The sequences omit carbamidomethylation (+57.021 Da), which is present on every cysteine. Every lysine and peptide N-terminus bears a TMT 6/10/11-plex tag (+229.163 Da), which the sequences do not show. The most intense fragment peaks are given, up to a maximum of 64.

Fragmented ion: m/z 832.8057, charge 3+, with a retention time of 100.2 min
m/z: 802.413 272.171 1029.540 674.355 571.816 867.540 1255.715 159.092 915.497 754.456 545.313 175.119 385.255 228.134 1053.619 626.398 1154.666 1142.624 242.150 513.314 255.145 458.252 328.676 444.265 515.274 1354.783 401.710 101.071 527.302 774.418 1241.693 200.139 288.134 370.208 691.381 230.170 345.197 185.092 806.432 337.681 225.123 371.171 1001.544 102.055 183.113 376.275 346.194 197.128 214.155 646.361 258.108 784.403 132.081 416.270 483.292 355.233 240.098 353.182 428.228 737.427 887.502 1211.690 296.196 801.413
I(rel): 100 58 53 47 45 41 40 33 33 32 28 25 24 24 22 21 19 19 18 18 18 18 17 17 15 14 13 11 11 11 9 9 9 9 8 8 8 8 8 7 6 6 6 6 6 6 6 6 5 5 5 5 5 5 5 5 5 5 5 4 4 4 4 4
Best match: DVTEQLNLVTTWLQLQIPR
Probability correct: 0.99
Lower-ranked matches: nothing close
Molecular formula: C110[13C]4H187N28[15N]O33
Theoretical neutral mass: 2495.3951 Da
Precursor mass error: +0.1 ppm
Bonds covered: 18 of 18
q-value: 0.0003
Protein: Proteasome activator complex subunit 1 (Psme1, P97371)
Organism: Mus musculus
Measured neutral mass: 2495.395 Da
Residues whose order the peaks leave open: none
Fragment annotation:
Q immonium: 101.071
E immonium: 102.055
W immonium: 159.092
y1: 175.119
internal LN-CO: 200.139
internal QL-CO: 214.155
internal LN: 228.134
cleaved tag: 230.170
internal EQ-H2O: 240.098
internal QL: 242.150
y2-NH3: 255.145
internal EQ: 258.108
y2: 272.171
internal TW: 288.134
b1: 345.197
internal LQL: 355.233
internal QLQ: 370.208
y3: 385.255
a2: 416.270
internal WLQ: 428.228
b2: 444.265
internal LQLQ: 483.292
y4: 513.314
b3-H2O: 527.302
b3: 545.313
y5: 626.398
a4: 646.361
b4: 674.355
y6-NH3: 737.427
y6: 754.456
a5: 774.418
b5-H2O: 784.403
b5: 802.413
y7: 867.540
a6: 887.502
b6: 915.497
a7: 1001.544
b7: 1029.540
y8: 1053.619
b8: 1142.624
y9: 1154.666
b9: 1241.693
y10: 1255.715
y11: 1354.783

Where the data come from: Source species: Mus musculus. The study examines how protein isoform usage in the mouse heart changes with age and with isoproterenol-induced pathological hypertrophy, compared with the fetal gene program. Adult and aged mice of both sexes received saline or isoproterenol by osmotic pump for 7 or 14 days. Left ventricle proteomes were multiplexed with TMT 10-plex. Sample conditions: strain: C57BL/6J; material: heart left ventricle. Enzyme used for proteolysis: trypsin. Spectra were acquired by HCD fragmentation; the instrument was Q Exactive.